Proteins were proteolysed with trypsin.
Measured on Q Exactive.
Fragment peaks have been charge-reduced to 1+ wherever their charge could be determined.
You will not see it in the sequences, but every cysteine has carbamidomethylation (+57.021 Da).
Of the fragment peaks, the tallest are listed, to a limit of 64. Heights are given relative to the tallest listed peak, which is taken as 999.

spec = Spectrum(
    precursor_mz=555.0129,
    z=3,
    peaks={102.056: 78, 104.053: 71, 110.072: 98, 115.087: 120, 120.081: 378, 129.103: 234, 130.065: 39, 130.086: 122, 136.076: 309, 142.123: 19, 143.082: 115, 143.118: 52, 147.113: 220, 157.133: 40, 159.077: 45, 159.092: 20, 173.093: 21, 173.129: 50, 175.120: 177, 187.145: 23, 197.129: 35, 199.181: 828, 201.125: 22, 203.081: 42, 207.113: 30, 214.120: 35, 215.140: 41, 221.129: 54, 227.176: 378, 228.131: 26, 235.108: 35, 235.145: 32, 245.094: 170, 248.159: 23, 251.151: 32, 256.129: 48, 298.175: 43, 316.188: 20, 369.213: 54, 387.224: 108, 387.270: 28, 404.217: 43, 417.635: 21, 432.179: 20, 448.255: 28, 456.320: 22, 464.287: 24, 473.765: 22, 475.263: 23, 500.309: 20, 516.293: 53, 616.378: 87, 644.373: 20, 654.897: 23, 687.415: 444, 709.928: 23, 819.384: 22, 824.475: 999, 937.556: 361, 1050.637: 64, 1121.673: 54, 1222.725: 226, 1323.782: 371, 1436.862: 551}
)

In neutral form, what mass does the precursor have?
Evaluating 3 × (m/z − 1.00728) gives 1662.017 Da.

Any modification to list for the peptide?
No, none to report.

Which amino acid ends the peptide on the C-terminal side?
Residue: arginine (R).

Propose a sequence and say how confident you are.
LLLTTALLHATQVLR
Match confidence: firm, 99%

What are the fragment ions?
110.07: imm(H)
173.09: internal TA
175.12: y1+
187.15: internal LT-CO
197.13: internal LT-H2O
199.18: a2+
215.14: internal LT
227.18: b2+
251.15: internal LH
298.18: internal LTT-H2O
316.19: internal LTT
387.22: internal LTTA
387.27: y3+
616.38: y5+
687.42: y6+
709.93: y13-H2O++
824.48: y7+
937.56: y8+
1050.64: y9+
1121.67: y10+
1222.73: y11+
1323.78: y12+
1436.86: y13+

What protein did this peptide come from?
Cytidyltransferase-like domain-containing protein (Tb11.01.6920, Q381Q8), residues 135 to 149.

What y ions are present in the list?
y1, y3, y5, y6, y7, y8, y9, y10, y11, y12 and y13.

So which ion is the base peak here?
Assignment for m/z 824.475: y7+, i.e. the last 7 residues (HATQVLR), charge 1+.